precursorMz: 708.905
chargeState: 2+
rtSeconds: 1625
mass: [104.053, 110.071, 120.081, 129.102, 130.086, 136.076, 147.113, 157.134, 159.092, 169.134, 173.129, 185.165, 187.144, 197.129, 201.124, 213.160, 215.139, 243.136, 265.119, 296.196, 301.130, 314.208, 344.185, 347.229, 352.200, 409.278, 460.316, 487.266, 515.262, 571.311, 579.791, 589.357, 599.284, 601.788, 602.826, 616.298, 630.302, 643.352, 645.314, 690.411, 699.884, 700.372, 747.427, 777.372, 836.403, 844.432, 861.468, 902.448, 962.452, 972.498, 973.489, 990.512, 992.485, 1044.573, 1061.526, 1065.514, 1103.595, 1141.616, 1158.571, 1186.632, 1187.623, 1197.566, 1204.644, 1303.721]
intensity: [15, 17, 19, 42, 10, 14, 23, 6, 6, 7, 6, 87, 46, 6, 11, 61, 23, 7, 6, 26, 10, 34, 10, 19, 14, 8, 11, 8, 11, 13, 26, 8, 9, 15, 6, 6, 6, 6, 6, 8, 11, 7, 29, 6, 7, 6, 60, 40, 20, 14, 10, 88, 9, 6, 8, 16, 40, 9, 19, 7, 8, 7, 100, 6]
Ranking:
1. IVTLENGTEITVK 99%
Modified residues: none | Calculated monoisotopic mass: 1415.7872 Da | Intensity explained: 68% | Bond coverage: 11 of 12 | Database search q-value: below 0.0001 | Species: Cellulophaga lytica | Observed mass: 1415.795 Da | Residues whose order the peaks leave open: T11-V12
Fragment ions: y1-18 129.102, y1-17 130.086, y1 147.113, VT-28 internal 173.129, a2 185.165, TL-28 internal 187.144, TL-18 internal 197.129, VT internal 201.124, b2 213.160, TL internal 215.139, LE internal 243.136, b3-18 296.196, b3 314.208, TLE internal 344.185, y3 347.229, b4-18 409.278, y4 460.316, y5 589.357, y11^2+ 602.826, y12-18^2+ 643.352, y6 690.411, y7 747.427, y8 861.468, y9-18 972.498, y9-17 973.489, y9 990.512, y10 1103.595, y11-18 1186.632, y11-17 1187.623, y11 1204.644, y12 1303.721

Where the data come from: Species listed for the study: Cellulophaga lytica and Pseudosulfitobacter pseudonitzschiae. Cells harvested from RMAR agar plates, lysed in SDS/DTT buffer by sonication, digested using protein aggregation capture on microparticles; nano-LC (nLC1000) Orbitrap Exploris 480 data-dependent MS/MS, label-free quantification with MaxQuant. The sample: material: cells from agar colonies; medium: RMAR agar (1.2% agar). The enzyme used for digestion was trypsin. The measurements used Orbitrap Exploris 480 as the mass spectrometer and HCD for fragmentation.